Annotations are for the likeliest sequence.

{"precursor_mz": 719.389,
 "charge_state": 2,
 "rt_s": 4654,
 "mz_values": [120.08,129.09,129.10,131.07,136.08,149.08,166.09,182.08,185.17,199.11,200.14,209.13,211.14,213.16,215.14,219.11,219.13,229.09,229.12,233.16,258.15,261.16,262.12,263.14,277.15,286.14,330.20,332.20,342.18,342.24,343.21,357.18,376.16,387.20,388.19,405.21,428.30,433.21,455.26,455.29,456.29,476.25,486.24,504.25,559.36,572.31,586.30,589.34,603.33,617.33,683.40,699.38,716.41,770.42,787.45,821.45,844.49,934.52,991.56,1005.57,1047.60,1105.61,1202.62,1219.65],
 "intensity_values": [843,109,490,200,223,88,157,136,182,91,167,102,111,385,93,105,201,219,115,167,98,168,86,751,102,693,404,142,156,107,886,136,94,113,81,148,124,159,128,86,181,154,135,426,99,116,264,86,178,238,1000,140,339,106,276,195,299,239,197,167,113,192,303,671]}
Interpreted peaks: 120.08 Imm-F | 219.13 y2 | 258.15 a3 | 286.14 b3 | 332.20 internal LFA | 342.18 internal NNI | 376.16 internal FNN | 405.21 a4 | 433.21 b4 | 476.25 a5 | 486.24 b5-H2O | 504.25 b5 | 589.34 a6 | 617.33 b6 | 821.45 y7 | 844.49 b8 | 991.56 b9 | 1005.57 y9 | 1105.61 b10 | 1202.62 b11-NH3 | 1219.65 b11
Shortlist: {"GDLFAIKVFNNIS": 0.99}
PTMs: none; Formula: C67H104N16O19; Explained intensity: 37%; Cleavages seen: 8 of 12; Neutral mass: 1436.763 Da; Residues the ladder does not order: G1-L3, K7-V8, I12-S13

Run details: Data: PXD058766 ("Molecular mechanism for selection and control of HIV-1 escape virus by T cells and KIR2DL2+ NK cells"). Species listed for the study: Homo sapiens and Human immunodeficiency virus 1. Experimental condition: strain: CD4.221-C*12:02; material: B lymphoblastoid cells; treatment: HIV-1 NL4-3 PolV472A infection; genotype: virus Pol V472A mutant; time: 3 days post infection; extract: HLA class I peptides (W6/32 immunoprecipitation); fraction: even fraction pool. No protease was added before measurement. Mass spectrometer used: Q Exactive HF.